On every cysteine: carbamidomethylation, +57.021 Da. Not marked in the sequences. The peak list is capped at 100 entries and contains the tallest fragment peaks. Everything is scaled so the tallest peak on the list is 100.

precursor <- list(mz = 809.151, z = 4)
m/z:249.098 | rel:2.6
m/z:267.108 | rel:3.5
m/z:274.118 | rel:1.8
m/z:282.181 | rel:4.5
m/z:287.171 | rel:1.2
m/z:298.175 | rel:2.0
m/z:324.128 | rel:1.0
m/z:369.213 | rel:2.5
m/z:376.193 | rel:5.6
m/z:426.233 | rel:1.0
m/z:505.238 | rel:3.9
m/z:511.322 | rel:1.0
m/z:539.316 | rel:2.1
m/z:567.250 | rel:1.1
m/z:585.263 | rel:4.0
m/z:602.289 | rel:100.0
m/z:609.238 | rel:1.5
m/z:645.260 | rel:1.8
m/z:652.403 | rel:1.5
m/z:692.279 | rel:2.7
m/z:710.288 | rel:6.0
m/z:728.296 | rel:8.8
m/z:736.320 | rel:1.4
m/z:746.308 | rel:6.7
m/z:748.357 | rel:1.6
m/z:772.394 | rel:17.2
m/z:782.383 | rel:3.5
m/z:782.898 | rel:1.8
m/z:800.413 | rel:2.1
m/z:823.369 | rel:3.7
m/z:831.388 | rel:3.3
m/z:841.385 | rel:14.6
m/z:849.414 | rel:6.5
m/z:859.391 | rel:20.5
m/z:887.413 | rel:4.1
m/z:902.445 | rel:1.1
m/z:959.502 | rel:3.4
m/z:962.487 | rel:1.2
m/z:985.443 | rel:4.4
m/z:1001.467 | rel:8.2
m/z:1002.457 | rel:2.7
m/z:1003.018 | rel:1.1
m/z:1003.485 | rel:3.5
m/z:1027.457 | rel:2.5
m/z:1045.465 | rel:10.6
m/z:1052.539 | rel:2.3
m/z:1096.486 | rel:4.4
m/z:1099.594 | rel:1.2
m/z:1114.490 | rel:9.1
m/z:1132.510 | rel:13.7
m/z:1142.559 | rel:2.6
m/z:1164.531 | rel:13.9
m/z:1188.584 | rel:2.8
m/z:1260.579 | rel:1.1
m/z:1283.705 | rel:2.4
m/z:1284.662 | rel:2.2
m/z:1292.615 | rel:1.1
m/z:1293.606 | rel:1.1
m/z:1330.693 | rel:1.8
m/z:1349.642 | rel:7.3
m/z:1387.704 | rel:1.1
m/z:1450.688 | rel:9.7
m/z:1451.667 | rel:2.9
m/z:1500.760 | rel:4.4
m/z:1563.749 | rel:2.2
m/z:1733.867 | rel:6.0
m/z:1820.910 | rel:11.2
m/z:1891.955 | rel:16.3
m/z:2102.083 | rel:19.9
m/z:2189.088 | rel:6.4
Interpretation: EHGYGTTIWSPLASGLLTGKYNDGIPENSR
Est. probability: 99%
PTMs: none
Intensity explained: 82%
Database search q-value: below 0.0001
Protein match: NADP-dependent oxidoreductase domain-containing protein (SMACR_00541, A0A8S8ZX50)
Protein positions: 267-296
Species: Sordaria macrospora
Neutral mass: 3232.575 Da
Peak labels:
376.193  y3
505.238  y4
602.289  y5
772.394  y7
887.413  y8
1001.467  y9
1164.531  y10
1292.615  y11
1349.642  y12
1450.688  y13
1563.749  y14
782.383  y14^2
1733.867  y16
1820.910  y17
1891.955  y18
1003.018  y19^2
2102.083  y20
2189.088  y21
267.108  b2
324.128  b3
645.260  b6
746.308  b7
859.391  b8
1045.465  b9
1132.510  b10
585.263  y5-17
902.445  y17-17^2
249.098  b2-18
728.296  b7-18
841.385  b8-18
1027.457  b9-18
1114.490  b10-18
962.487  b19-18^2
274.118  int. WS
282.181  int. PLA
287.171  int. TGK
298.175  int. SPL
369.213  int. SPLA
426.233  int. PLASG
539.316  int. PLASGL

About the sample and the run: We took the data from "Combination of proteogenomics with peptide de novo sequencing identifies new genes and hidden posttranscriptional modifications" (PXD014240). The biological material was derived from Sordaria macrospora. The sample: strain: R19027 (wild type); genotype: wild type; genome: PRJNA391581; material: mycelium; time: 7 days; medium: BMM liquid medium; method: trypsin digestion, pH 8. The digestion used trypsin.